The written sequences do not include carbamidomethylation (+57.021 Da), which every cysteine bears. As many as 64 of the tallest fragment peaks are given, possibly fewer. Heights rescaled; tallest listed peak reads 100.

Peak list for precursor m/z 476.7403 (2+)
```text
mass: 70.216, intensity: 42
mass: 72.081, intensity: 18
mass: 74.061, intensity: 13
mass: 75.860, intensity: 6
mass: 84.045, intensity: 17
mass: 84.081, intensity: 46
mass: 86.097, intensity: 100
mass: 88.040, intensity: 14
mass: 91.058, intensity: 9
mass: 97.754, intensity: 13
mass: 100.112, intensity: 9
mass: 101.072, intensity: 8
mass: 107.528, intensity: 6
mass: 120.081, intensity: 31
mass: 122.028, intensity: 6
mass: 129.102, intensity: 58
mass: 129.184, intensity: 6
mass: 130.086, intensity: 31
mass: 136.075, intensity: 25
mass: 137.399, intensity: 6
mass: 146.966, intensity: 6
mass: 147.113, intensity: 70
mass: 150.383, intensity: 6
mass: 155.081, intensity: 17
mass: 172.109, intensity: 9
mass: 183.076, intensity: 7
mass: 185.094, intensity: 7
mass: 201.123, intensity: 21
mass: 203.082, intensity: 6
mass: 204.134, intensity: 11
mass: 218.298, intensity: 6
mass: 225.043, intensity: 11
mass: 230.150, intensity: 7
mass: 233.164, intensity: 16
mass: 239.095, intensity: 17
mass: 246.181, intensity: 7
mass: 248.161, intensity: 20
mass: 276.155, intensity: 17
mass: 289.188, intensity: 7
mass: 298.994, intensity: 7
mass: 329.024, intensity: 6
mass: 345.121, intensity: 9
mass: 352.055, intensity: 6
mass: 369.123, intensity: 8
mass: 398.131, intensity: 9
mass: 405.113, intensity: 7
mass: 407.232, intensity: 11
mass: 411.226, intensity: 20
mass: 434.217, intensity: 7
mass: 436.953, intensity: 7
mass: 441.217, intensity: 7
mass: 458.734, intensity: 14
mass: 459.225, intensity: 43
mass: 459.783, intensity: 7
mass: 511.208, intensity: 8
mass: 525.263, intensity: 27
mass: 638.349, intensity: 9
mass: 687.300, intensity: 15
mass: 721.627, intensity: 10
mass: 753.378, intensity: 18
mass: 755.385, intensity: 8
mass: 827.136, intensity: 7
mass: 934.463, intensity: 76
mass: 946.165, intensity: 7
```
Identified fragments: y1 +K 147.113, y2 +T 248.161, y3 +Y 411.226, y4 +N 525.263, y5 +I 638.349, y6 +D 753.378, y1-H2O 129.102, y1-NH3 130.086, y2-H2O 230.150, b2-NH3 183.076, a1 101.072, a2 172.109, imm(T) 74.061, imm(Q-NH3) 84.045, imm(K-NH3) 84.081, imm(L/I) 86.097, imm(D) 88.040, imm(Y) 136.075
Hits:
1. QADINYTK - secure, 99%
PTMs: none
Chemical formula: C41H65N11O15
Theoretical neutral mass: 951.4662 Da
Matched intensity: 46%
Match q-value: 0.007
Source protein: Glycoside hydrolase family 2 (Fjoh_2714, A5FGD3)
Location: 28-35
Observed mass: 951.466 Da
Residues the ladder does not order: Q1-A2

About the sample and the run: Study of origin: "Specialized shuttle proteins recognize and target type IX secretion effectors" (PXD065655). Derived from Flavobacterium johnsoniae. Recorded for this sample: strain: CJ1827 (streptomycin-resistant derivative of ATCC 17061); material: cell lysate; medium: Casitone Yeast Extract (CYE); extract: anti-GFP co-immunoprecipitation after DSSO cross-linking. The proteins underwent trypsin digestion. Instrument = Q Exactive Plus. Fragment peaks have been charge-reduced to 1+ wherever their charge could be determined.